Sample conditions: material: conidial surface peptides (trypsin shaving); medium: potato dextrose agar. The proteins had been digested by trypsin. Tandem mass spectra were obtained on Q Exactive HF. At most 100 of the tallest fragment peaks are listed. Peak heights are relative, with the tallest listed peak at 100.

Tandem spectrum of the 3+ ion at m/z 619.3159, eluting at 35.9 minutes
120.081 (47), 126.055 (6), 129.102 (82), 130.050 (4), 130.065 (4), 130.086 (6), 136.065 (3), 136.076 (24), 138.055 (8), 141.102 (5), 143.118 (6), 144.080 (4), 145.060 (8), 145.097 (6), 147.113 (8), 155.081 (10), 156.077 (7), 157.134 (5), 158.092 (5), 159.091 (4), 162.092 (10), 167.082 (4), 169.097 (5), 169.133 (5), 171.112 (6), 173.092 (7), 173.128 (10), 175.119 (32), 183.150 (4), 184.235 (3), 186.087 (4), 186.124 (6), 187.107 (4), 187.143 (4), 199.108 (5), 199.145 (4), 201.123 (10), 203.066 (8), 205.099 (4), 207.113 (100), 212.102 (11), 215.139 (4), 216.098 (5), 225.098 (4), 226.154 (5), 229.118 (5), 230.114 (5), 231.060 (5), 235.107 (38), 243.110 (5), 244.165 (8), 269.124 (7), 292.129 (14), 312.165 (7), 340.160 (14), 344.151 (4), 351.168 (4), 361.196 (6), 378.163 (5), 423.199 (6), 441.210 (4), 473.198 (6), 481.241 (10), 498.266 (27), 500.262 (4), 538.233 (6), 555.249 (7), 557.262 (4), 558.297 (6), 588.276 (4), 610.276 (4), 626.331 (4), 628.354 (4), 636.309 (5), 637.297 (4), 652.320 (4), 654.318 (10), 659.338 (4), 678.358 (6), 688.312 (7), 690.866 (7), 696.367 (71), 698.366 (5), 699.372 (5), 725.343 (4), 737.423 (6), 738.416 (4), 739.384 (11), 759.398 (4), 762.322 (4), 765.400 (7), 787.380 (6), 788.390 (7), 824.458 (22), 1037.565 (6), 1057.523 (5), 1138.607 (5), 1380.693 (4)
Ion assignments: 120.08 -> imm(F) | 145.06 -> internal GS | 145.10 -> internal AT-CO | 155.08 -> internal PG | 158.09 -> y1-NH3 | 171.11 -> internal PT-CO | 173.09 -> internal AT | 175.12 -> y1 | 186.09 -> internal GGA | 199.11 -> internal PT | 205.10 -> internal FG | 207.11 -> a2 | 212.10 -> internal PGG | 216.10 -> internal TN | 226.15 -> internal KP | 230.11 -> internal GAT | 235.11 -> b2 | 243.11 -> internal GGGA | 269.12 -> internal PGGG | 292.13 -> b3 | 340.16 -> internal PGGGA | 441.21 -> internal PGGGAT | 481.24 -> y4-NH3 | 498.27 -> y4 | 678.36 -> y6-H2O | 690.87 -> y14++ | 696.37 -> y6 | 739.38 -> y15++ | 824.46 -> y7 | 1037.57 -> y9 | 1138.61 -> y10
Putative peptide: SFGSPGGGATNVKPTPPER
Probability correct: 0.99
PTMs: none
Formula: C80H126N24O27
Bond coverage: 10 of 18
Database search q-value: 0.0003
Precursor neutral mass: 1854.926 Da